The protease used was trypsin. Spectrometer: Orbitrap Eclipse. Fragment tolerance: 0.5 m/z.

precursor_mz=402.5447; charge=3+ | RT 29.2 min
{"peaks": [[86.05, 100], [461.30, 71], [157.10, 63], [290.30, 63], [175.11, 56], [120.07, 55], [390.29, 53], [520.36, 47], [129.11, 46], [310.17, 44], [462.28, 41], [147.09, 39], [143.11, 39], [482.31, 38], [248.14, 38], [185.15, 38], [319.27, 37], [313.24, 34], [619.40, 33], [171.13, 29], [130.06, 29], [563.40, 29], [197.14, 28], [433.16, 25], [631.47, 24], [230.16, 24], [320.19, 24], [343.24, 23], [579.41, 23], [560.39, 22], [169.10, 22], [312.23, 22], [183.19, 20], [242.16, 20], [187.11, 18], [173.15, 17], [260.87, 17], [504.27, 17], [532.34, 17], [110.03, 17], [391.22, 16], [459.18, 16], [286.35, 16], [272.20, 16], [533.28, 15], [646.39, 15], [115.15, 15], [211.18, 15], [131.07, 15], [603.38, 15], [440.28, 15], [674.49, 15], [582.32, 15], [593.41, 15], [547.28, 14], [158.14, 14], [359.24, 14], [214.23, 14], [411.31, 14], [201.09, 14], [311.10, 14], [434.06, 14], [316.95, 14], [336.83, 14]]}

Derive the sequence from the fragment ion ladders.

The precursor appears at m/z 402.5447 with charge 3+; its neutral mass is 1204.612 Da.

y ladder (C-terminus first), start = water + proton (19.018):
y1 147.09: +128.07 = K/Q
y2 248.14: +101.05 = T
y3 319.27: +71.13 = A
y4 390.29: +71.02 = A
y5 461.30: +71.01 = A
y6 560.39: +99.09 = V
y7 631.47: +71.08 = A
From the last y ion to the whole peptide (MH+): 574.15 = an unassigned stretch

The b-ion series, read from the N-terminus, with a start of 1.007 (one proton):
b2 171.13: +170.12 = tentatively A + V, or G + L/I, order unknown
b4 433.16: +262.03 = tentatively D + F, or D + M(+15.99), or M + M, or V + Y, order unknown
b5 504.27: +71.11 = A
b7 646.39: +142.12 = tentatively A + A

The complement of y 631.47 lies 70.89 from b 504.27: A

From these steps alone: [gap 170.12][gap 262.03]AAAVAAAT(K/Q).

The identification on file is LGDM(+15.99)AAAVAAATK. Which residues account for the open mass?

LG weighs 170.106, for the gap of 170.12.
DM(+15.99) weighs 262.062, for the gap of 262.03.
Its calculated mass is 1204.612 Da, and the precursor gives 1204.612.

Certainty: 99%
Assigned peaks:
- 86.05: immonium L/I
- 129.11: y1-H2O
- 143.11: a2
- 147.09: y1
- 171.13: b2
- 230.16: y2-H2O
- 248.14: y2
- 319.27: y3
- 390.29: y4
- 391.22: y4+i
- 433.16: b4
- 461.30: y5
- 504.27: b5
- 560.39: y6
- 631.47: y7
- 646.39: b7